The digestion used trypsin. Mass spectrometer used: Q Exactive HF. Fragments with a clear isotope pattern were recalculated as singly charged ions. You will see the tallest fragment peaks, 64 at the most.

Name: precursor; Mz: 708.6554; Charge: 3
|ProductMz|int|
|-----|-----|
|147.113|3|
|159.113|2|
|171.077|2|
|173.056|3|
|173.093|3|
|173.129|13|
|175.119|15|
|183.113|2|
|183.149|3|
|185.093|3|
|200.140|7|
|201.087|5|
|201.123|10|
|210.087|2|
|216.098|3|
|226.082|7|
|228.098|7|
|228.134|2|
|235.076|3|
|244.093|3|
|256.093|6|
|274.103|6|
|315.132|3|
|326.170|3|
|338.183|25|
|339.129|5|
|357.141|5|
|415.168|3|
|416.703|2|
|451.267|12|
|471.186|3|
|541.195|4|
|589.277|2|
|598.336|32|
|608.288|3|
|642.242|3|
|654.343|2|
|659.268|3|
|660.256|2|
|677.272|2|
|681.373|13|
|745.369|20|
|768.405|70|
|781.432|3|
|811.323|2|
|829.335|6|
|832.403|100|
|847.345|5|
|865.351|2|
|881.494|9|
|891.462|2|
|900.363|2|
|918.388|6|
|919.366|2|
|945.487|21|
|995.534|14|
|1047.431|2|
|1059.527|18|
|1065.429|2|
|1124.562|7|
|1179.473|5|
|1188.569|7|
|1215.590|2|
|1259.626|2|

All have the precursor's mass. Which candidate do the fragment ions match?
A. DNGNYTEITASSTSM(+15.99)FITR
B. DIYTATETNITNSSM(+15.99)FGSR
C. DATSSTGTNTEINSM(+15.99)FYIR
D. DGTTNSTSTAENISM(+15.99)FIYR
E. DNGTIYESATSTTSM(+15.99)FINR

D: DGTTNSTSTAENISM(+15.99)FIYR.

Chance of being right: 99%
What each peak is:
832.403 → y6
768.405 → y6-CH4SO
598.336 → y4
338.183 → y2
945.487 → y7
745.369 → y5
1059.527 → y8
175.119 → y1
995.534 → y8-CH4SO
173.129 → IS-CO internal
681.373 → y5-CH4SO
451.267 → y3
201.123 → IS internal
1188.569 → y9
200.140 → NI-CO internal
226.082 → EN-H2O internal
256.093 → b3-H2O
274.103 → b3
918.388 → b10-H2O
201.087 → AE internal
1179.473 → b12
847.345 → b9-H2O
357.141 → b4-H2O
244.093 → EN internal
216.098 → TN internal
173.093 → TA internal
315.132 → AEN internal
471.186 → b5-H2O
173.056 → b2
235.076 → SM(+15.99) internal
659.268 → b7-H2O
416.703 → y6²⁺
865.351 → b9
660.256 → b7-NH3
228.134 → NI internal
1065.429 → b11
919.366 → b10-NH3
677.272 → b7
1047.431 → b11-H2O
183.113 → IS-H2O internal